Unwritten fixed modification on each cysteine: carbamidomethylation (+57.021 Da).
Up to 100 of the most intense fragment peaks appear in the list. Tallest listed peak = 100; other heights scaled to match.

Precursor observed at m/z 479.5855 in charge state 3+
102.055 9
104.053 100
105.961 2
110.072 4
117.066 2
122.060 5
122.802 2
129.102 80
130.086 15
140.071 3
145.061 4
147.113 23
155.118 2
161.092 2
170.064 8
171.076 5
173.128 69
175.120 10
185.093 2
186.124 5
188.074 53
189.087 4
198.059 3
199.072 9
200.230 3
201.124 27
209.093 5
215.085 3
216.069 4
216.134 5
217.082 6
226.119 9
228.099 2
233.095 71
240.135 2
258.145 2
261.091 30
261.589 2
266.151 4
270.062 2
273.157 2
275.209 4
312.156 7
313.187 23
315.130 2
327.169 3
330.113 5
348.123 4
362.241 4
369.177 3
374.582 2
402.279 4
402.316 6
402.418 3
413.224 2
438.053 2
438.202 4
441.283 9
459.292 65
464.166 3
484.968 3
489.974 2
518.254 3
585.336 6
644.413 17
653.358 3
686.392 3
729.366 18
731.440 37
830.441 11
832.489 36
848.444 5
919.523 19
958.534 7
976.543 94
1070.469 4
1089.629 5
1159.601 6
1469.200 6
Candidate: MESLGSTSGKPSKK
Conf.: 99%
PTMs: none
Theoretical neutral mass: 1435.7341 Da
Precursor mass error: +0.4 ppm
Intensity explained: 78%
Bond coverage: 12 of 13
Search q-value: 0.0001
Organism: Schistosoma mansoni
Fragment annotation:
- imm. M, 104.053
- y10, 976.543
- y1-H2O, 129.102
- a2, 233.095
- int SL-CO, 173.128
- y4, 459.292
- y7, 731.440
- y8, 832.489
- b2, 261.091
- int SL, 201.124
- y1, 147.113
- int KPS, 313.187
- y9, 919.523
- y6, 644.413
- y1-NH3, 130.086
- imm. E, 102.055
- int ES-H2O, 199.072
- y4-H2O, 441.283
- y10-H2O, 958.534
- int ES, 217.082
- b3-H2O, 330.113
- y11, 1089.629
- int SK, 216.134
- int ST-H2O, 171.076
- int GK, 186.124
- int GS, 145.061
- y2, 275.209
- y3, 362.241
- int ST, 189.087
- b3, 348.123
- y13^2+, 653.358
- int SGK, 273.157
- int PS, 185.093
- int ST-CO, 161.092
- int SLG, 258.145
- int SLG-H2O, 240.135
- int GS-CO, 117.066

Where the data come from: Material from Schistosoma mansoni was analysed. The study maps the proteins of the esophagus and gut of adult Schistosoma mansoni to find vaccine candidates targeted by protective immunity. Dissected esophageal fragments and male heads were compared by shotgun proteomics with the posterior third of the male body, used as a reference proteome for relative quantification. Digest: trypsin.